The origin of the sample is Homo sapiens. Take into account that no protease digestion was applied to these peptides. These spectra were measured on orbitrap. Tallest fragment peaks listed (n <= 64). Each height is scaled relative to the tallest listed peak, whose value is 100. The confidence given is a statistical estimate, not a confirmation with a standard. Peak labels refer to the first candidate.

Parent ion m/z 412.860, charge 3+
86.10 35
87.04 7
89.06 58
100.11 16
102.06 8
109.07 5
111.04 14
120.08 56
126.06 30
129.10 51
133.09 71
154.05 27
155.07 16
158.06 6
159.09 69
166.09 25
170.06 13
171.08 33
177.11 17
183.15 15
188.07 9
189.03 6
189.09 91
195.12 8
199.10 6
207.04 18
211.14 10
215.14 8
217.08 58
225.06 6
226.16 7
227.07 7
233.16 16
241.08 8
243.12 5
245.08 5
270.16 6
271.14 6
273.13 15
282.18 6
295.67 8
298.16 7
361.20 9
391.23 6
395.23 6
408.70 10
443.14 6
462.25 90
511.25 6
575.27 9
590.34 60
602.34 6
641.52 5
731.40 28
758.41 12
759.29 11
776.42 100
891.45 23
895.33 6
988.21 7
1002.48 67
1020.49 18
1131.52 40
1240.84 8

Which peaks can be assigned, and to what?
mz,ion
361.20,y2
462.25,y3
590.34,y4
295.67,y4^2+
776.42,y5
891.45,y6
1020.49,y7
575.27,y8^2+
217.08,b2
758.41,y5-H2O
1002.48,y7-H2O
1131.52,y8-H2O
443.14,b4-H2O
189.09,a2
227.07,internal ED-H2O
245.08,internal ED
102.06,E immonium
159.09,W immonium

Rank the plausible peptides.
  SEEDWKTRW - very strong

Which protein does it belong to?
Oxysterol-binding protein-related protein 1 (OSBPL1A, Q9BXW6), residues 910 to 918.

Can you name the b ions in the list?
b2.

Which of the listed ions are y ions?
y2, y3, y4, y5, y6, y7 and y8.